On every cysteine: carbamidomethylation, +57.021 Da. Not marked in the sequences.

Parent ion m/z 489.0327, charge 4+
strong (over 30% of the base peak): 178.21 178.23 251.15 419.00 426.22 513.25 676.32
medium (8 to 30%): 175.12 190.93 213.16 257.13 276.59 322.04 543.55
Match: LHLLDKLLAFLYSGGHR
Confidence in the match: fairly confident, 90%
Modified residues: none; Formula: C92H145N25O22; Matched intensity: 37%; Protein: Chromodomain-helicase-DNA-binding protein 1-like (CHD1L, Q86WJ1); Protein positions: 349-365; Protein's organism: Homo sapiens; Observed mass: 1952.102 Da; Stretches of unproven order: L1-H2, L3-L11, G14-H16
Fragment matches:
  175.12 y1
  251.15 b2
  257.13 y5^2
  426.22 y4
  513.25 y5
  676.32 y6

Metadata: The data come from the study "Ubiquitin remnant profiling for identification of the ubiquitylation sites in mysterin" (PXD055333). Organism: Homo sapiens. Digestion of the proteins employed trypsin. Instrument: Orbitrap Fusion Lumos; fragmentation: HCD.